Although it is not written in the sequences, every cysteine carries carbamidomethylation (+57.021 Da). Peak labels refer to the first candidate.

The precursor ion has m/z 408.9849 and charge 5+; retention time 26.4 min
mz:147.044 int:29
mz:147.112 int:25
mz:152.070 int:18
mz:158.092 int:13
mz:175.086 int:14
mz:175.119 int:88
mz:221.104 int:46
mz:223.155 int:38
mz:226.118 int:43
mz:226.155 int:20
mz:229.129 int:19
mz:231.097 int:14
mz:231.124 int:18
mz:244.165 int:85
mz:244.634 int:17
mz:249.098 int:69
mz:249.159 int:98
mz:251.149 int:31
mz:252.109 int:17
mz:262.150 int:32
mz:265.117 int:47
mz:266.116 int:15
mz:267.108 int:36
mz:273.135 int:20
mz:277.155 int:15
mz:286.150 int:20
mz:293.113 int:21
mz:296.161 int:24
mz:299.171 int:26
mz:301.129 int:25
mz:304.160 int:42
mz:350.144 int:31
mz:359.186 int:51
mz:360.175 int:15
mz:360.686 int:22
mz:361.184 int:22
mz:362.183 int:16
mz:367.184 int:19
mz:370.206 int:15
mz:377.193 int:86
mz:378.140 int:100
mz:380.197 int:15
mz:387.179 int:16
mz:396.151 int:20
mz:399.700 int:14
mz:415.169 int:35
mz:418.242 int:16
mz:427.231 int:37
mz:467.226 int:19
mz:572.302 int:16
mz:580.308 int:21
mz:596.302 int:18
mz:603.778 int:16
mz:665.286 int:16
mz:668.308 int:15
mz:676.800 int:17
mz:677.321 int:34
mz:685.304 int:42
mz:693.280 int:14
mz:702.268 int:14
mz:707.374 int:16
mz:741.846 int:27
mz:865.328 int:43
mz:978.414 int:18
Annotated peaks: 175.119 is y1 +R, 377.193 is y2 +W(ox), 603.778 is y9++, 685.304 is y10++ +Y, 741.846 is y11++ +L, 293.113 is b2 +YE, 158.092 is y1-NH3, 244.634 is y3-NH3++, 676.800 is y10-NH3++, 265.117 is a2
Suggested sequence: YEEHLYERDEGDKW(ox)R
Confidence: 0.40
Also possible: something else [0.60]
Observed mass: 2039.888 Da

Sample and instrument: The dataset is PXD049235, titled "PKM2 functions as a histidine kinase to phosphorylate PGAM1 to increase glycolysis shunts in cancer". This sample is of Homo sapiens origin. Sample details: strain: A549; material: cells; extract: PGAM1 immunoprecipitate, in-gel digest. Proteins were cut into peptides with trypsin. Run on Q Exactive HF, fragmented with HCD.